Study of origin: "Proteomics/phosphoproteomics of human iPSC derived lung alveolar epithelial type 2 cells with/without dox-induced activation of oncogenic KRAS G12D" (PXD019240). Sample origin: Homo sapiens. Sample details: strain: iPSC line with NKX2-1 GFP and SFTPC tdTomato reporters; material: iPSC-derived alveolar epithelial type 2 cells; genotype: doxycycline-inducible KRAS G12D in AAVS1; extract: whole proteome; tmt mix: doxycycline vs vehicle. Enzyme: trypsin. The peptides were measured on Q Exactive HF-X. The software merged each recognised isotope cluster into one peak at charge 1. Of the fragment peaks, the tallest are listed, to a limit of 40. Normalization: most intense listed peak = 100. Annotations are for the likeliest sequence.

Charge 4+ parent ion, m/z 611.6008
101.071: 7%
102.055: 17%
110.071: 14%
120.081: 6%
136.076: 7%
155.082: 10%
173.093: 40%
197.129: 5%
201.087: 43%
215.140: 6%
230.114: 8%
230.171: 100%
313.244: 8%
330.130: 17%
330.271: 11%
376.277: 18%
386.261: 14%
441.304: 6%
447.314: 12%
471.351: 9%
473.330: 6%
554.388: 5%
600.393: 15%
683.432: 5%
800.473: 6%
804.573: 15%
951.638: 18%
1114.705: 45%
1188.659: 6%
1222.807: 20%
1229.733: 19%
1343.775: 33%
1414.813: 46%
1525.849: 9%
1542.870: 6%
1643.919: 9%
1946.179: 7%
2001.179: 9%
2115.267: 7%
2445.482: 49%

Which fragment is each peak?
376.277 y1; 447.314 y2; 804.573 y3; 951.638 y4; 1114.705 y5; 1229.733 y6; 1343.775 y7; 1414.813 y8; 1542.870 y9; 1643.919 y10; 2001.179 y11; 201.087 b2; 330.130 b3; 800.473 b5; 1525.849 y9-17; 173.093 a2; 230.114 int. TQ; 471.351 int. LK[+229.1629]; 600.393 int. ELK[+229.1629]; 101.071 Q immonium; 102.055 E immonium; 120.081 F immonium; 136.076 Y immonium; 230.171 tag ion

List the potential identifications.
AEELK[+229.1629]TQANDYFK[+229.1629]AK[+229.1629] (99%)